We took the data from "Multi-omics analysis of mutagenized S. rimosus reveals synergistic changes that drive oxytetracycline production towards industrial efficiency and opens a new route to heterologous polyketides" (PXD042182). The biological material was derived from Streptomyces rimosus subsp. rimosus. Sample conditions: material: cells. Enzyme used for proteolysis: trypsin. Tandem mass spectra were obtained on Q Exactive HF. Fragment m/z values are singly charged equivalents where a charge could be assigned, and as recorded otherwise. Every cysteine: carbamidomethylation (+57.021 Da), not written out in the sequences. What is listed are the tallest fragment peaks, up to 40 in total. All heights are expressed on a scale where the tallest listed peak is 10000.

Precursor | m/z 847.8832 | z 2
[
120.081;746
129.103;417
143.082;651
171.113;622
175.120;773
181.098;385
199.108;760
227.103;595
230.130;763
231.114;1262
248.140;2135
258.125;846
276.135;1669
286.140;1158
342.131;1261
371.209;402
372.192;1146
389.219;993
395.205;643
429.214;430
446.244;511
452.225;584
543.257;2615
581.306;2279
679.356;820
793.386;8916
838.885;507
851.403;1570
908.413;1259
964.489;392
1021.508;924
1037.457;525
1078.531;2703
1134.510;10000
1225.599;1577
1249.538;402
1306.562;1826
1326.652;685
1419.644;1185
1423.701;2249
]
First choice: QFLGDPEDPDSVYGR
Confidence: near certain
Could also be: nothing close
Precursor mass error: -3.9 ppm
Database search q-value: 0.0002
Protein: Tyrocidine synthase 3 (tycC3, A0ABY3YY77)
Position in protein: 2231-2245
Observed mass: 1693.752 Da
Stretches of unproven order: Q1-F2, P9-D10, S11-V12, Y13-G14
Fragment matches:
[
120.081;746 imm. F
129.103;417 n/a
143.082;651 n/a
171.113;622 internal-LG
175.120;773 y1
181.098;385 n/a
199.108;760 internal-PE-CO
227.103;595 internal-PE
230.130;763 n/a
231.114;1262 n/a
248.140;2135 a2
258.125;846 b2-H2O
276.135;1669 b2
286.140;1158 internal-LGD
342.131;1261 internal-DPE
371.209;402 b3-H2O
372.192;1146 b3-NH3
389.219;993 b3
395.205;643 y3
429.214;430 b4-NH3
446.244;511 b4
452.225;584 n/a
543.257;2615 b5-H2O
581.306;2279 y5
679.356;820 n/a
793.386;8916 y7
838.885;507 precursor-H2O^2
851.403;1570 n/a
908.413;1259 y8
964.489;392 n/a
1021.508;924 n/a
1037.457;525 y9
1078.531;2703 n/a
1134.510;10000 y10
1225.599;1577 n/a
1249.538;402 y11
1306.562;1826 y12
1326.652;685 n/a
1419.644;1185 y13
1423.701;2249 n/a
]